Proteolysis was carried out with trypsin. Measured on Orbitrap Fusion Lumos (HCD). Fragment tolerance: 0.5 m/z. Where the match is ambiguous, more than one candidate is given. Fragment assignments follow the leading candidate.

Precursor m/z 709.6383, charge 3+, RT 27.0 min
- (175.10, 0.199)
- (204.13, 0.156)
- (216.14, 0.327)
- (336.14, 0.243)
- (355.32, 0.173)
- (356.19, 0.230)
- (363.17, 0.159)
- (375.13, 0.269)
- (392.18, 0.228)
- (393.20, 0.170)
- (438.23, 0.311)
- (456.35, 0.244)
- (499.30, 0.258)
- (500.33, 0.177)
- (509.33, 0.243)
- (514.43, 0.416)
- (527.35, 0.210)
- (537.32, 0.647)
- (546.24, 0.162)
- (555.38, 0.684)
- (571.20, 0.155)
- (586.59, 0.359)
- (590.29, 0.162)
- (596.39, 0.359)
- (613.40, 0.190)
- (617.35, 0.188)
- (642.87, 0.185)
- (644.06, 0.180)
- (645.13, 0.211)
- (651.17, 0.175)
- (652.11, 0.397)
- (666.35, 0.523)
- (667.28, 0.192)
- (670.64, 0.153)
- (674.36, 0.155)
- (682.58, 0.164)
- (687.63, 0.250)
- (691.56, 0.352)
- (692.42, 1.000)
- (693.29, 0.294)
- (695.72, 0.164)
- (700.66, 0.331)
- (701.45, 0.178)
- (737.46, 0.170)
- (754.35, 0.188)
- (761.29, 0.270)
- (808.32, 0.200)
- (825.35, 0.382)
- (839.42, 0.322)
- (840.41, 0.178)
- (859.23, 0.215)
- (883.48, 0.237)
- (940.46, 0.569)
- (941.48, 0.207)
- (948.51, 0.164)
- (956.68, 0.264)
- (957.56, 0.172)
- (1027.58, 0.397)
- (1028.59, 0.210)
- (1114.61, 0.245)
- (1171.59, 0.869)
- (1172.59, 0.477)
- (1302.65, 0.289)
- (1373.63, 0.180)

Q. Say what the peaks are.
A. 438.23 = y3 +YKK, 509.33 = y4 +A, 596.39 = y5 +S, 839.42 = y7 +EN, 940.46 = y8 +T, 1027.58 = y9 +S, 514.43 = y9++, 1114.61 = y10 +S, 1171.59 = y11 +G, 586.59 = y11++, 1302.65 = y12 +M, 652.11 = y12++, 1373.63 = y13 +A, 687.63 = y13++, 761.29 = y14++ +F, 956.68 = y17++ +M[Oxidation]DE, 216.14 = b2 +TN, 363.17 = b3 +M[Oxidation], 754.35 = b6 +DEF, 825.35 = b7 +A, 645.13 = b12++, 692.42 = y6-H2O, 642.87 = y12-H2O++, 590.29 = b5-NH3, 808.32 = b7-NH3, 693.29 = y6-H2O M+1, 840.41 = y7 M+1, 941.48 = y8 M+1, 1028.59 = y9 M+1, 1172.59 = y11 M+1

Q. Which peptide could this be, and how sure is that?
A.
#1 TNM[Oxidation]DEFAMGSSTENSAYKK (99%)

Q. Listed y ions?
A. y3, y4, y5, y7, y8, y9, y10, y11, y12, y13, y14 and y17.

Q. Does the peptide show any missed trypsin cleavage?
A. It contains 1, located after K18.

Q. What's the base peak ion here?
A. The identity of the m/z 692.42 peak is y6-H2O: the last 6 residues (NSAYKK), charge 1+ after loss of water.

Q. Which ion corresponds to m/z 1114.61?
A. That's y10 at m/z 1114.61, in other words the last 10 residues (SSTENSAYKK), charge 1+.